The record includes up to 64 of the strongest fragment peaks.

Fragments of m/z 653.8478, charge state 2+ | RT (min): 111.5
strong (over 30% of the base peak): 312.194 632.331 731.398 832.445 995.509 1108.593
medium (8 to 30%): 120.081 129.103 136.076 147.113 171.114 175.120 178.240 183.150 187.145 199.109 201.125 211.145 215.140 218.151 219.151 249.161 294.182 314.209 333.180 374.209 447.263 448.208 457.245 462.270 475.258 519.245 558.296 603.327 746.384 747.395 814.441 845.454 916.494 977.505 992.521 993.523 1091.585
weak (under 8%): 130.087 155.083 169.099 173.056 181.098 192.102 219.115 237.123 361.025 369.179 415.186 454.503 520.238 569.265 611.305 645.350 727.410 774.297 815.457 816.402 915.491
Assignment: TPLYTVLADDAK, 99%
Chemical formula: C59H95N13O20
Monoisotopic mass: 1305.6816 Da
Explained intensity: 68%
Backbone bonds with an ion: 11 of 11
Protein match: Argonaute protein wago-4 (wago-4, O62275)
Location: 868-879
Protein's organism: Caenorhabditis elegans
Precursor neutral mass: 1305.681 Da
Order not shown by the fragments: none
Peak annotations: 147.113 is y1 +K, 218.151 is y2 +A, 333.180 is y3 +D, 448.208 is y4 +D, 519.245 is y5 +A, 632.331 is y6 +L, 731.398 is y7 +V, 832.445 is y8 +T, 995.509 is y9 +Y, 1108.593 is y10 +L, 603.327 is y11 2+ +P, 199.109 is b2 +TP, 312.194 is b3 +L, 475.258 is b4 +Y, 129.103 is y1-H2O, 130.087 is y1-NH3, 201.125 is y2-NH3, 814.441 is y8-H2O, 977.505 is y9-H2O, 181.098 is b2-H2O, 294.182 is b3-H2O, 457.245 is b4-H2O, 558.296 is b5-H2O, 171.114 is a2, 447.263 is a4, 183.150 is PL-CO internal, 211.145 is PL internal, 314.209 is TVL internal, 374.209 is PLY internal, 415.186 is LADD internal, 136.076 is imm(Y)

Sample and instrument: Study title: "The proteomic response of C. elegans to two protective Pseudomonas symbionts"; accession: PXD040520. Derived from Caenorhabditis elegans. The enzyme used for digestion was trypsin. Spectra from Orbitrap Fusion Lumos, fragmentation method HCD.